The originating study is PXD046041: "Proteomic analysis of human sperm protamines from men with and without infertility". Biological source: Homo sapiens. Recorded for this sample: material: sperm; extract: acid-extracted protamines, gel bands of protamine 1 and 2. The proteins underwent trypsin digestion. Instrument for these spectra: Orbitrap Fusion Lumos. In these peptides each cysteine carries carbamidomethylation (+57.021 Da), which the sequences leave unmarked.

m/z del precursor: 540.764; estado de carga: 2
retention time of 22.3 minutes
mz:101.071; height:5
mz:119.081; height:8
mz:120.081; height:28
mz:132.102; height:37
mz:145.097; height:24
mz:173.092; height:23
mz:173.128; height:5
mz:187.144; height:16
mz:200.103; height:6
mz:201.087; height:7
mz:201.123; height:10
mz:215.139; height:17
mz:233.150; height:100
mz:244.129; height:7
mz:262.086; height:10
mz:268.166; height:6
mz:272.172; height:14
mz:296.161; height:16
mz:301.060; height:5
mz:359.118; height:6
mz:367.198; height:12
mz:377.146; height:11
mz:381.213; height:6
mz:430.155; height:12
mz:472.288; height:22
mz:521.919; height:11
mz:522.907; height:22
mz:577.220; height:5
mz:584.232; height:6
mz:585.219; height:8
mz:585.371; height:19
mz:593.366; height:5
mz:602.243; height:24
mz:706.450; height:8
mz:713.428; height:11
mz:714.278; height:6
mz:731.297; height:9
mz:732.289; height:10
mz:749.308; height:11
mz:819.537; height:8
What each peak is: 132.102 [y1 +L], 233.150 [y2 +T], 173.092 [b2 +TA], 244.129 [b3 +A], 602.243 [b6 +END], 749.308 [b7 +F], 215.139 [y2-H2O], 584.232 [b6-H2O], 585.219 [b6-NH3], 731.297 [b7-H2O], 732.289 [b7-NH3], 145.097 [a2], 173.128 [internal VT-CO], 201.087 [internal AE], 201.123 [internal VT], 359.118 [internal END], 377.146 [internal NDF], 430.155 [internal AEND], 120.081 [imm(F)]
Rank 1: TAAENDFVTL (99%)
Molecular formula: C47H73N11O18
Calculated monoisotopic mass: 1079.5135 Da
Explained intensity: 61%
Bond coverage: 6 of 9
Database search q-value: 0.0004
From protein: Keratin, type II cytoskeletal 2 epidermal (KRT2, P35908)
Taxon: Homo sapiens
Cleavage: one end was not made by the enzyme
Residues the ladder does not order: T1-A2, E4-D6